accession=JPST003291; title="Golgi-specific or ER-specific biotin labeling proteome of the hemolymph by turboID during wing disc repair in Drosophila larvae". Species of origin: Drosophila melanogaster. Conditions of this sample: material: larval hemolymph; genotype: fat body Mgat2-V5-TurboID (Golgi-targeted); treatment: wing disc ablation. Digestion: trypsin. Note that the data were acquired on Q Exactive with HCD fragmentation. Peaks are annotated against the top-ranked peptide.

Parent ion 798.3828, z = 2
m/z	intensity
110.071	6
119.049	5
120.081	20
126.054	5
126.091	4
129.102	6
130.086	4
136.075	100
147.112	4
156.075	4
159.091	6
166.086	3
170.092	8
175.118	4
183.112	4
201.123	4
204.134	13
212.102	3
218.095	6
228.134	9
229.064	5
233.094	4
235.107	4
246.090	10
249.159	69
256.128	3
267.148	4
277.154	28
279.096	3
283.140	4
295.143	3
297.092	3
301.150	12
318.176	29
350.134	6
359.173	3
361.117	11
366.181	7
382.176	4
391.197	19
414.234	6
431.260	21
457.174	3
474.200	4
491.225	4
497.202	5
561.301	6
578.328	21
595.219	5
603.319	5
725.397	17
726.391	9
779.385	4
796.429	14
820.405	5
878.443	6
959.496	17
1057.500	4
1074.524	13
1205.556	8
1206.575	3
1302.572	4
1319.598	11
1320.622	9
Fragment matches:
- 120.08: imm F
- 129.10: y1-H2O
- 130.09: y1-NH3
- 136.08: imm Y
- 147.11: y1
- 204.13: y2
- 218.10: int. NM-CO
- 228.13: int. LN
- 235.11: int. YA
- 246.09: int. NM
- 249.16: a2
- 267.15: int. FF-CO
- 277.15: b2
- 279.10: int. DY
- 295.14: int. FF
- 301.15: y3-NH3
- 318.18: y3
- 350.13: int. DYA
- 359.17: int. LNM
- 361.12: int. NMD
- 366.18: int. AFF
- 382.18: int. YAF
- 391.20: b3
- 414.23: y4-NH3
- 431.26: y4
- 474.20: int. LNMD
- 497.20: int. DYAF
- 561.30: y5-NH3
- 578.33: y5
- 725.40: y6
- 796.43: y7
- 959.50: y8
- 1057.50: y9-NH3
- 1074.52: y9
- 1205.56: y10
- 1302.57: y11-NH3
- 1319.60: y11
Putative IDs:
- YLNMDYAFFLNGK 99%
Modified residues: none | Calculated mass: 1594.7490 Da | Precursor mass error: +1.3 ppm | Matched intensity: 80% | Cleavages seen: 11 of 12 | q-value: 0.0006 | Protein's organism: Drosophila melanogaster | Precursor neutral mass: 1594.751 Da | Peptide ends: one end was not made by the enzyme | Order taken from the database: Y1-L2